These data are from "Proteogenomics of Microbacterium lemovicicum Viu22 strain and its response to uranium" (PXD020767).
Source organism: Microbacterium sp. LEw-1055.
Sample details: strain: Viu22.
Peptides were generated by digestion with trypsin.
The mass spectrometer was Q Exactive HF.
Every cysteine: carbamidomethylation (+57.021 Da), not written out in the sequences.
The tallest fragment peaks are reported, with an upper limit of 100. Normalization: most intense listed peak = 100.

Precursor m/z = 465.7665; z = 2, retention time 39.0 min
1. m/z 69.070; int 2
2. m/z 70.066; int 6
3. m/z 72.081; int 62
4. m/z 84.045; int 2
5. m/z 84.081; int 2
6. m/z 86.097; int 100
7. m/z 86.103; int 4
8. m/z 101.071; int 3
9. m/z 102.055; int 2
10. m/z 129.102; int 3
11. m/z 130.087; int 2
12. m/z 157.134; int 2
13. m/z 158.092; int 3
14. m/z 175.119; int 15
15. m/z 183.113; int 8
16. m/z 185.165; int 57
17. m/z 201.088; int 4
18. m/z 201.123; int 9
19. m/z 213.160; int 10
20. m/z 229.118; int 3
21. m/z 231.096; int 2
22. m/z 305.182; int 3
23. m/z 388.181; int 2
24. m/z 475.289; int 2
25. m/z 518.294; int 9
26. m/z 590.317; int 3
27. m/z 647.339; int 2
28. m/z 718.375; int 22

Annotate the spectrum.
y(1) 175.119
y(4) 518.294
y(5) 647.339
y(6) 718.375
b(2) 213.160
y(1)-NH3 158.092
y(3)-NH3 388.181
a(2) 185.165
AE internal 201.088
TE internal 231.096
imm(V) 72.081
imm(E-H2O) 84.045
imm(L/I) 86.097
imm(E) 102.055

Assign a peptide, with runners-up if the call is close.
VIAEITER
ID confidence: firm
Other contenders: none close